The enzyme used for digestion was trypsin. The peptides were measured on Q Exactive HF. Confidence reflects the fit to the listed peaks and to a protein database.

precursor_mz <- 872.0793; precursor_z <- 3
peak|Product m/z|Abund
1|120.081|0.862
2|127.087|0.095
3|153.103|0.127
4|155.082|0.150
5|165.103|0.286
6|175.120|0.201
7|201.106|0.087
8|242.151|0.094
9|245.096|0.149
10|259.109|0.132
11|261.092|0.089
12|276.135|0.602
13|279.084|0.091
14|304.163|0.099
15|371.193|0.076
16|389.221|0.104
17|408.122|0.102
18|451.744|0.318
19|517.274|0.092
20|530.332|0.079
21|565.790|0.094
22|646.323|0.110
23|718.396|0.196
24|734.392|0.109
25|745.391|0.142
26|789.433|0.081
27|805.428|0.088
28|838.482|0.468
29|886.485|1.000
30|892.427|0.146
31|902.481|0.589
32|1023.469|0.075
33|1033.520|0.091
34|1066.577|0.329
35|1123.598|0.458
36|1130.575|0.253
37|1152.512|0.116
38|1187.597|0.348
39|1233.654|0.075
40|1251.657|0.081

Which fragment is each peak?
175.120 (y1) | 304.163 (y2) | 530.332 (y4) | 734.392 (y6) | 805.428 (y7) | 902.481 (y8) | 451.744 (y8(2+)) | 1033.520 (y9) | 1130.575 (y10) | 565.790 (y10(2+)) | 1187.597 (y11) | 276.135 (b2) | 389.221 (b3) | 517.274 (b4) | 646.323 (b5) | 745.391 (b6) | 892.427 (b7) | 1023.469 (b8) | 1152.512 (b9) | 838.482 (y8-64) | 1066.577 (y10-64) | 1123.598 (y11-64) | 1251.657 (y12-64) | 259.109 (b2-17) | 127.087 (internal-GP-28) | 155.082 (internal-GP) | 242.151 (internal-QL) | 261.092 (internal-ME) | 279.084 (internal-M[+15.9949]M) | 371.193 (internal-LQE) | 120.081 (imm. F)

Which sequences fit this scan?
{"FQLQEVM[+15.9949]MEFQGPMPAGM[+15.9949]LIER": "85%", "FQLQEVM[+15.9949]MEFQGPM[+15.9949]PAGMLIER": "10%", "FQLQEVMM[+15.9949]EFQGPMPAGM[+15.9949]LIER": "5%"}

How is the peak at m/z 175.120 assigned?
The ion at m/z 175.120 is y1, corresponding to the last residue (R), charge 1+.